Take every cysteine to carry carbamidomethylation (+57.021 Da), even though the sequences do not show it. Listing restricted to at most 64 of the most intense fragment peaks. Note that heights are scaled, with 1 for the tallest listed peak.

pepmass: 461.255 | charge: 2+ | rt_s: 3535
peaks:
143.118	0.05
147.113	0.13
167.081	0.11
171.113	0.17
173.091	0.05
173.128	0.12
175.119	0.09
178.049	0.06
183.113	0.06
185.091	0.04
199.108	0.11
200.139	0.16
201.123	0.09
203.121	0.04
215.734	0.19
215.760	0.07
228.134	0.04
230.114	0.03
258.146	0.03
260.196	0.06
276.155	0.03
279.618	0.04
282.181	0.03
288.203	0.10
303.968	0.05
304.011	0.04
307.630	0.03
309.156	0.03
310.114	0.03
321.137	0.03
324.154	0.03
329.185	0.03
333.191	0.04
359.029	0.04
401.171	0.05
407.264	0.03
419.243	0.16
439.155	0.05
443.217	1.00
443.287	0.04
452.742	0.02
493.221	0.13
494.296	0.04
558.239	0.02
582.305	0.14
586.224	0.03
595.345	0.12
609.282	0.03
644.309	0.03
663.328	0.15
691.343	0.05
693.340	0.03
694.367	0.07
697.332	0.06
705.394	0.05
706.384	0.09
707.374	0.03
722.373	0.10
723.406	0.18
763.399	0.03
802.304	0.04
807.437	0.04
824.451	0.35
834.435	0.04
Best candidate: PTQTSFLK
Est. probability: 0.99
Modifications: none
Molecular formula: C42H68N10O13
Theoretical neutral mass: 920.4967 Da
Cleavages seen: 7 of 7
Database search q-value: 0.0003
Source protein: Protein NDRG2 (NDRG2, Q3ZBA8)
Location: 266-273
Species: Bos taurus
Neutral mass: 920.495 Da
Specificity: one end was not made by the enzyme
Peak assignments: 147.11 y1, 260.20 y2, 407.26 y3, 494.30 y4, 595.35 y5, 723.41 y6, 824.45 y7, 199.11 b2, 705.39 y6-H2O, 706.38 y6-NH3, 309.16 b3-H2O, 644.31 b6-H2O, 171.11 a2, 452.74 precursor-NH3²⁺

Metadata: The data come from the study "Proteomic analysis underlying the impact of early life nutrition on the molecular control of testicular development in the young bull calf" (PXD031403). Organism(s): Bos taurus. The protease used was trypsin. The instrument in this experiment was Q Exactive; ions were fragmented by HCD.